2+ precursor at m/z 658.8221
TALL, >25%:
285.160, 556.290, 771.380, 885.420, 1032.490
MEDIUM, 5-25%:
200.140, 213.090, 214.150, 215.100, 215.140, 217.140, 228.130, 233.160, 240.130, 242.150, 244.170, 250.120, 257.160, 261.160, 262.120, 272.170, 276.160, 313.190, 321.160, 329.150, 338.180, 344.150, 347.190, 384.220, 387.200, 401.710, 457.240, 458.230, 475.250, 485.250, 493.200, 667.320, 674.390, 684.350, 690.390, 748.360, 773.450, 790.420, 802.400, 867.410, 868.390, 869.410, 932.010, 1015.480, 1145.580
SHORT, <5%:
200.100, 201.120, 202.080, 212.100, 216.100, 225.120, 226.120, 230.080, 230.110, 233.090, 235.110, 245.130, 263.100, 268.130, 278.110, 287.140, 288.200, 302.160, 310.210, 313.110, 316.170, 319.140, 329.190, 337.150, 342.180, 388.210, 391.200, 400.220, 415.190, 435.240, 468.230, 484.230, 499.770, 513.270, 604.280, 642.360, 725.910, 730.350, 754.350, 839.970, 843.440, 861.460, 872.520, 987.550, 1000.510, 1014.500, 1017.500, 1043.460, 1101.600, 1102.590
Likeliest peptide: GNLFNSQAFYR
Reliability: very strong, 99%
PTMs: none
Molecular formula: C60H85N17O17
Calculated mass: 1315.6309 Da
Precursor mass error: -1.0 ppm
Explained intensity: 48%
Bond coverage: 8 of 10
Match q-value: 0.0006
Neutral mass: 1315.630 Da
Assigned peaks: [(338.180, "y2 +YR"), (485.250, "y3 +F"), (556.290, "y4 +A"), (684.350, "y5 +Q"), (771.380, "y6 +S"), (885.420, "y7 +N"), (1032.490, "y8 +F"), (1145.580, "y9 +L"), (285.160, "b3 +GNL"), (321.160, "y2-NH3"), (468.230, "y3-NH3"), (667.320, "y5-NH3"), (754.350, "y6-NH3"), (867.410, "y7-H2O"), (868.390, "y7-NH3"), (1015.480, "y8-NH3"), (268.130, "b3-NH3"), (415.190, "b4-NH3"), (257.160, "a3"), (216.100, "internal-SQ"), (261.160, "internal-LF"), (262.120, "internal-FN")]

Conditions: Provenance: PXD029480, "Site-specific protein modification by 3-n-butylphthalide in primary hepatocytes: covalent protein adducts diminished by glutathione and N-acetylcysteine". Origin (species): Rattus norvegicus. Digestion enzyme: trypsin. Acquired on Q Exactive HF-X.